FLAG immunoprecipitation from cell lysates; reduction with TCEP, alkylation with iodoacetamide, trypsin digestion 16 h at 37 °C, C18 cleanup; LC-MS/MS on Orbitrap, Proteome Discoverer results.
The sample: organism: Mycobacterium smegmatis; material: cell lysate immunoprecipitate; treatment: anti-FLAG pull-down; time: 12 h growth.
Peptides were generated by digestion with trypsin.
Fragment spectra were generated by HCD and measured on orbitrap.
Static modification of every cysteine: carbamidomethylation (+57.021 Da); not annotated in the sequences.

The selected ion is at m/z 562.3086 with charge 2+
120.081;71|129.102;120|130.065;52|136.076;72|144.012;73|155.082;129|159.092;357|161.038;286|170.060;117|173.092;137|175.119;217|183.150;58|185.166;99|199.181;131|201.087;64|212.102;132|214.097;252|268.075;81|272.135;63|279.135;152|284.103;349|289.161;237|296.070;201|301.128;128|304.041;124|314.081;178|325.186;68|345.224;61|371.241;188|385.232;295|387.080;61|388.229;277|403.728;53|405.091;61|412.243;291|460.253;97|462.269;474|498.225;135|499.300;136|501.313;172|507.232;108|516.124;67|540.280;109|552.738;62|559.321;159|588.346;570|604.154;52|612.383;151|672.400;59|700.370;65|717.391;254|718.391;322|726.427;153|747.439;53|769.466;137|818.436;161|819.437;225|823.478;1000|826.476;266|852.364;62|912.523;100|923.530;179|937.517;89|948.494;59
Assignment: AEPGPIVDAVR
ID confidence: 99%
Alternatives: n/a
Elemental formula: C49H82N14O16
Theoretical neutral mass: 1122.6033 Da
Precursor error: -0.6 ppm
Bonds covered: 8 of 10
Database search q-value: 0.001
Stretches of unproven order: A1-E2, A9-V10
Annotated peaks:
a2: 173.09
y1: 175.12
b2: 201.09
y3: 345.22
y7 2+: 385.23
y4: 460.25
y9 2+: 462.27
y5: 559.32
y6: 672.40
y8: 826.48
y9: 923.53